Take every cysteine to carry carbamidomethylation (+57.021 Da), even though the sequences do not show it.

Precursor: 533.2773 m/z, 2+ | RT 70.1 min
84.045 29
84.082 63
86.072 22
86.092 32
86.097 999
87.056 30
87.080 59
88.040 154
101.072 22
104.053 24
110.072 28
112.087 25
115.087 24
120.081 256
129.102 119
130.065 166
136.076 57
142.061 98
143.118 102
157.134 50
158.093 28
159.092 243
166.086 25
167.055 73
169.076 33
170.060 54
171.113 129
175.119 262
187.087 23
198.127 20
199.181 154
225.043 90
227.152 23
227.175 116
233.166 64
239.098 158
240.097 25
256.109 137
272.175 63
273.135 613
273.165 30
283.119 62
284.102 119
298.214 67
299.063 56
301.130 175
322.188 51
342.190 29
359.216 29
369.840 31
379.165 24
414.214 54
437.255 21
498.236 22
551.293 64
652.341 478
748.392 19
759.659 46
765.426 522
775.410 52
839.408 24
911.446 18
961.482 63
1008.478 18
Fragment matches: 175.119 is y1 +R; 437.255 is y3 +YV; 551.293 is y4 +N; 652.341 is y5 +T; 765.426 is y6 +I; 301.130 is b2 +NW; 414.214 is b3 +I; 158.093 is y1-NH3; 283.119 is b2-H2O; 284.102 is b2-NH3; 498.236 is b4-NH3; 87.056 is a1; 273.135 is a2; 379.165 is internal TNY; 86.097 is imm(L/I); 112.087 is imm(R-NH3); 136.076 is imm(Y); 159.092 is imm(W)
ID: NWITNYVR
P(correct): 98%
Other possibilities: none
Modifications: none | Formula: C49H72N14O13 | Precursor error: -0.3 ppm | Explained intensity: 56% | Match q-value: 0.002 | Order not shown by the fragments: N1-W2, Y6-V7

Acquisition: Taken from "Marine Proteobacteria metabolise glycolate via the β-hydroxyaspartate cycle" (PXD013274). Source organism: Paracoccus denitrificans PD1222. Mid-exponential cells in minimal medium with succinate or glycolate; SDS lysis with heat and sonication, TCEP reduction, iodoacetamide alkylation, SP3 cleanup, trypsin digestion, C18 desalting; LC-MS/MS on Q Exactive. Conditions of this sample: strain: PD1222; material: cells; time: mid-exponential phase; extract: SDS lysate, tryptic peptides (SP3). Cleavage enzyme: trypsin. Instrument used: Q Exactive.